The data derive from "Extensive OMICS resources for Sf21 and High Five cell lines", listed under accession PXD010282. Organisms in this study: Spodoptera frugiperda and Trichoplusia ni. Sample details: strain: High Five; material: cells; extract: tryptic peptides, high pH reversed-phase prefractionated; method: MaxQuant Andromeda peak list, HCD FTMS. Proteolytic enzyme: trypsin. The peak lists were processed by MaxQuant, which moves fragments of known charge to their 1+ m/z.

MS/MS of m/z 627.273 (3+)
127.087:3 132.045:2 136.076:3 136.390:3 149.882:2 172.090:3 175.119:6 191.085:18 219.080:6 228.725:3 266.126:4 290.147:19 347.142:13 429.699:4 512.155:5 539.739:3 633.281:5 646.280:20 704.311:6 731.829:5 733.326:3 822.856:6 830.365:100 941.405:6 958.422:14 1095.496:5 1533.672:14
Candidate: M[+15.9949]AQAGFYHQPSPSGDDR (0.99)
Elemental formula: C79H114N24O28S
Calculated mass: 1878.7955 Da
Explained intensity: 83%
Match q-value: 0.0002
Order not fixed by the main ion series: M1-A2, G5-H8, P10-S11, P12-D15
Interpreted peaks: y1 at 175.119, y2 at 290.147, y6 at 646.280, y8 at 830.365, y9 at 958.422, y13^2+ at 731.829, y14 at 1533.672, b2 at 219.080, b3 at 347.142, y9-NH3 at 941.405, y15-NH3^2+ at 822.856, a2 at 191.085, internal HQ at 266.126, immonium Y at 136.076